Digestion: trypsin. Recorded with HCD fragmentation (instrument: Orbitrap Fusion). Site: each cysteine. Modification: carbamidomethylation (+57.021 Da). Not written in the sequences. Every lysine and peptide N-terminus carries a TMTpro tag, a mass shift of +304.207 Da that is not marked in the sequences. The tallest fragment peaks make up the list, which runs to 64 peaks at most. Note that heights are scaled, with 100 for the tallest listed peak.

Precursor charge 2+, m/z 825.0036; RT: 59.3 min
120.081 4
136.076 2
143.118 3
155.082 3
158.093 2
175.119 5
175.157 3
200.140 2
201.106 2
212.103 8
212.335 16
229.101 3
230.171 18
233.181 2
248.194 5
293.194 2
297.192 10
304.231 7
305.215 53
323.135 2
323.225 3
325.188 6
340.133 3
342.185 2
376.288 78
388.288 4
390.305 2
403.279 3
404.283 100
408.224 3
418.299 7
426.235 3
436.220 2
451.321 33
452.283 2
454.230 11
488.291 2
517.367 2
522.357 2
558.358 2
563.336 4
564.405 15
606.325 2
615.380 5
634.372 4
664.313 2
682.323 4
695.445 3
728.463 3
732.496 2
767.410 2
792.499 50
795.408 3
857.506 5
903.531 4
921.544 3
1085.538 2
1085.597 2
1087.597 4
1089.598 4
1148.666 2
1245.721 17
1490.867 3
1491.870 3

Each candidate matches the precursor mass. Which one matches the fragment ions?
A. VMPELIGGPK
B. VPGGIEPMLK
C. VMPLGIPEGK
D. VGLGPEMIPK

B fits best. Tally of matched b and y ions: 3 for A, 13 for B, 3 for C and 7 for D.

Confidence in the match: confident
Peak identities:
451.321,y1+
564.405,y2+
695.445,y3+
792.499,y4+
921.544,y5+
1148.666,y8+
1245.721,y9+
404.283,b1+
558.358,b3+
615.380,b4+
728.463,b5+
857.506,b6+
1085.597,b8+
903.531,y5-H2O+
376.288,a1+
155.082,internal PG
201.106,internal PM-CO
212.103,internal PGG
229.101,internal PM
325.188,internal PGGI
342.185,internal PML
454.230,internal PGGIE
305.215,tag ion